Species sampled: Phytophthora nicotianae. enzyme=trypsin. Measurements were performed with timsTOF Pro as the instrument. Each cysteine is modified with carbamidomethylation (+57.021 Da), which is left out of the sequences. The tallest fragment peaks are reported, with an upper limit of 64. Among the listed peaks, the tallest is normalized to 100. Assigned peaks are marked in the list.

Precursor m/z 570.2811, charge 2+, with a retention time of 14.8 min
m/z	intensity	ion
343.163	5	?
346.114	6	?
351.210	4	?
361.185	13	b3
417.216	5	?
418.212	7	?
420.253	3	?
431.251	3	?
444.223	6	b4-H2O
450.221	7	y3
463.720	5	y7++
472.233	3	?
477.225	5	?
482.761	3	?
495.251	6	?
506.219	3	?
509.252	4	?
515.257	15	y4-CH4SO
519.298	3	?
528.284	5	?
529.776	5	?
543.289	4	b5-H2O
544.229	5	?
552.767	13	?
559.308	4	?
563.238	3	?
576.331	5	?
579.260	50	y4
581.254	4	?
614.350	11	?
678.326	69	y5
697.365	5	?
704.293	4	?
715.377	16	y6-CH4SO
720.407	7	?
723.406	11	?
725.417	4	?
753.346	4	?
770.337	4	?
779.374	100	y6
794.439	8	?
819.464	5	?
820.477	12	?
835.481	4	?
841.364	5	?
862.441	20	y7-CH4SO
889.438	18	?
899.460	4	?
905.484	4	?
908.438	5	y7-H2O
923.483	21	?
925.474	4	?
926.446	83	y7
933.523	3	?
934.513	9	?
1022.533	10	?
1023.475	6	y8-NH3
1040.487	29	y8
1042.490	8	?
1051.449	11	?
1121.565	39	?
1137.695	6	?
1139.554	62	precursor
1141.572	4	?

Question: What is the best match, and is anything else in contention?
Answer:
#1 VNFTVEQM[Oxidation]R | confident

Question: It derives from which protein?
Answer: Translation elongation factor aEF-2 (L914_06126, W2JA82), residues 2 to 10.